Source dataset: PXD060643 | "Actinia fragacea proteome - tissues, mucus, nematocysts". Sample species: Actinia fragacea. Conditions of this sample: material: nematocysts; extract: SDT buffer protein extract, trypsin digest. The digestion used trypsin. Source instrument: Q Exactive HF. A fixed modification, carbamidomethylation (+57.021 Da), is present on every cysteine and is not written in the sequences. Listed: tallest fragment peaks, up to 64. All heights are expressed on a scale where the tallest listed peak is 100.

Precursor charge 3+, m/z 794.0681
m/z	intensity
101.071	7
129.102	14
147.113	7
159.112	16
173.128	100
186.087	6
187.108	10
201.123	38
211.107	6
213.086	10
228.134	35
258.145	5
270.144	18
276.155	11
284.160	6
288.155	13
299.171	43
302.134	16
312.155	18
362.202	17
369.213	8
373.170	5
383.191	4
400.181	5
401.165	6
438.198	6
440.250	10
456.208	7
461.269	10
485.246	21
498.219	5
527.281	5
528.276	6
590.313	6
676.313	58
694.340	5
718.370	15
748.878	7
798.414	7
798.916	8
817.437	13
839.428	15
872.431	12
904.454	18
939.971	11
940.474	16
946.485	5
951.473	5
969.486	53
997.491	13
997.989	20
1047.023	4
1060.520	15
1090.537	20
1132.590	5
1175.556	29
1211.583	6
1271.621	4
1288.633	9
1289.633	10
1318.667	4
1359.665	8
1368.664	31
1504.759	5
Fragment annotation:
147.113 → y_1
276.155 → y_2
676.313 → y_6
872.431 → y_8
969.486 → y_9
485.246 → y_9++
1368.664 → y_13
748.878 → y_14++
798.414 → y_15++
904.454 → y_17++
939.971 → y_18++
997.491 → y_19++
1047.023 → y_20++
1090.537 → y_21++
201.123 → b_2
288.155 → b_3
129.102 → y_1-H2O
258.145 → y_2-H2O
373.170 → y_3-H2O
951.473 → y_9-H2O
270.144 → b_3-H2O
369.213 → b_4-H2O
173.128 → a_2
159.112 → int VS-CO
187.108 → int VS
213.086 → int PD
284.160 → int VPS
302.134 → int SVD
312.155 → int PDV
383.191 → int VDAP
400.181 → int PSSQ
401.165 → int PSTD
440.250 → int PDVK
101.071 → imm. Q
798.916 → y_15++ M+1
940.474 → y_18++ M+1
997.989 → y_19++ M+1
Candidate sequences:
  TVSVDAPDVKPSSQPPVPSTDEK - high
Molecular formula: C102H166N26O39
Calculated mass: 2379.1805 Da
Mass error: +0.8 ppm
Intensity explained: 68%
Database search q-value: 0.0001
Source protein: Extended synaptotagmin-2-A-like isoform X1 (LOC116301742, A0A6P8IIN0)
Precursor neutral mass: 2379.182 Da
Order taken from the database: T1-V2, P7-D8, P11-Q14, P16-V17, P18-D21
Probable second peptide in the scan: INALDNEVQEVNTK [z=2] - b_2 228.134, b_3 299.171, y_3 362.202, y_4 461.269, b_5 527.281, y_5 590.313, y_6 718.370, y_7 817.437, y_8 946.485, y_9 1060.520, y_10 1175.556, y_11 1288.633, y_12 1359.665